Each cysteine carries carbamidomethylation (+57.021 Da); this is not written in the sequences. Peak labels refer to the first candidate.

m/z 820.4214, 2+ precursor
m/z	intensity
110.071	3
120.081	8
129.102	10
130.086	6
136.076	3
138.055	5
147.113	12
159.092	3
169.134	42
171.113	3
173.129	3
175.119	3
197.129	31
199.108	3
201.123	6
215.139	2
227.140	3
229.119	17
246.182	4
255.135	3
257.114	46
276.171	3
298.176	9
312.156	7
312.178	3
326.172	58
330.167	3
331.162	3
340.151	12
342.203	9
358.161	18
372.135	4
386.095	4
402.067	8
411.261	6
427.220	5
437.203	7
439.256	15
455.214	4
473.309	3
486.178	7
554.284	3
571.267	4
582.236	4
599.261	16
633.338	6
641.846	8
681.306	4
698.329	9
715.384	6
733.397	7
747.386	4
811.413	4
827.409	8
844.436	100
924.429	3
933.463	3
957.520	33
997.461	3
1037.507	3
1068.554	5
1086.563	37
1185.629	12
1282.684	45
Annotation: 147.113 (y1 +K), 246.182 (y2 +V), 473.309 (y4 +NL), 633.338 (y5 +C), 747.386 (y6 +N), 844.436 (y7 +P), 957.520 (y8 +L), 1086.563 (y9 +E), 1185.629 (y10 +V), 1282.684 (y11 +P), 641.846 (y11++), 257.114 (b2 +(fo)-EV), 358.161 (b3 +T), 455.214 (b4 +P), 554.284 (b5 +V), 129.102 (y1-H2O), 130.086 (y1-NH3), 827.409 (y7-NH3), 1068.554 (y9-H2O), 733.397 (y13-NH3++), 340.151 (b3-H2O), 437.203 (b4-H2O), 229.119 (a2), 330.167 (a3), 427.220 (a4), 811.413 (precursor-H2O++), 169.134 (int(PV-CO)), 171.113 (int(TP-CO)), 173.129 (int(VT-CO)), 197.129 (int(PV)), 199.108 (int(TP)), 201.123 (int(VT)), 298.176 (int(VTP)), 326.172 (int(PVE)), 342.203 (int(VEL)), 372.135 (int(PNC)), 439.256 (int(PVEL)), 486.178 (int(PNCN)), 599.261 (int(PNCNL)), 698.329 (int(PNCNLV))
Call: (fo)-EVTPVELPNCNLVK (0.80); else EVT(fo)PVELPNCNLVK (0.10)
Too few site-determining ions to place the modification firmly.
Source protein: Serum paraoxonase/arylesterase 1 (Pon1, P52430)
Location: 33-46
Measured neutral mass: 1638.828 Da

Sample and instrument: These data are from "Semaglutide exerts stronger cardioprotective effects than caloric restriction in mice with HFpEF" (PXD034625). Material from Mus musculus was analysed. Recorded for this sample: material: blood plasma. Enzymatic digestion was performed using trypsin. Tandem mass spectra were obtained by HCD.